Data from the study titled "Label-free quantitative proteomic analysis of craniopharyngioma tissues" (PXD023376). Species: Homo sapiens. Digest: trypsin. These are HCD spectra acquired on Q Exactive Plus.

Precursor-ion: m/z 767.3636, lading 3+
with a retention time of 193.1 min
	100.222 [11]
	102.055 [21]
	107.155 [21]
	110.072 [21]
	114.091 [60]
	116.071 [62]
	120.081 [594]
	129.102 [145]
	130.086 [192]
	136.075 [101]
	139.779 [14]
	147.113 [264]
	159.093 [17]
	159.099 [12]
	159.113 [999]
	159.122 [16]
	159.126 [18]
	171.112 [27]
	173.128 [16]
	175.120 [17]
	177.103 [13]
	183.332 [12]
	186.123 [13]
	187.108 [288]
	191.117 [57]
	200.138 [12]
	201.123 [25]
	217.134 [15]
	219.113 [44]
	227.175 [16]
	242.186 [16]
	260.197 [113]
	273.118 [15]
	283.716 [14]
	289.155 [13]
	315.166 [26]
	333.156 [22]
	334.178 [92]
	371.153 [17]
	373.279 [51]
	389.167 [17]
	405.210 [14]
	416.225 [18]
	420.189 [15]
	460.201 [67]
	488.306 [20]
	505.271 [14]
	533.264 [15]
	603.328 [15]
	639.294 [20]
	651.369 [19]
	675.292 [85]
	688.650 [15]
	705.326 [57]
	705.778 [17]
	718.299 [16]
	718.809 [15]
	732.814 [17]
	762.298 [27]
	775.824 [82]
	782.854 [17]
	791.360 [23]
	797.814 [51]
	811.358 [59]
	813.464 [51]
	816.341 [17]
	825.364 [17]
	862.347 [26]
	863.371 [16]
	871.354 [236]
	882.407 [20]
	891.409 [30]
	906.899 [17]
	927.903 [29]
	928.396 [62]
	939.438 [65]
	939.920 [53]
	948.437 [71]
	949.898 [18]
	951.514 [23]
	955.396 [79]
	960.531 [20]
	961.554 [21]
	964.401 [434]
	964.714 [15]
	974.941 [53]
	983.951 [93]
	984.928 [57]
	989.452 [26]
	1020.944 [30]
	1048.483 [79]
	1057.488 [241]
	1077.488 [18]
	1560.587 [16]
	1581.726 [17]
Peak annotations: 147.11 -> y1+ +K, 260.20 -> y2+ +L, 373.28 -> y3+ +L, 488.31 -> y4+ +D, 651.37 -> y5+ +Y, 951.51 -> y8+ +SNV, 1581.73 -> y14+, 791.36 -> y14++, 891.41 -> y16++ +SL, 948.44 -> y17++ +N, 983.95 -> y18++ +A, 1057.49 -> y19++ +F, 705.33 -> y19+++, 187.11 -> b2+ +SV, 334.18 -> b3+ +F, 405.21 -> b4+ +A, 129.10 -> y1-H2O+, 130.09 -> y1-NH3+, 242.19 -> y2-H2O+, 732.81 -> y13-H2O++, 782.85 -> y14-NH3++, 882.41 -> y16-H2O++, 939.44 -> y17-H2O++, 939.92 -> y17-NH3++, 974.94 -> y18-H2O++, 1048.48 -> y19-H2O++, 159.11 -> a2+, 173.13 -> int SL-CO, 191.12 -> int FA-CO, 201.12 -> int SL, 219.11 -> int FA, 227.18 -> int LL, 273.12 -> int ANS, 315.17 -> int NSL, 333.16 -> int FAN, 420.19 -> int FANS, 120.08 -> Imm-F, 136.08 -> Imm-Y
Top candidate: SVFANSLVYGASDSNVYDLLK, carrying a calcium ion in place of two protons (+37.947 Da) at an undetermined site
Estimated confidence: probable, 90%
Observed mass: 2299.069 Da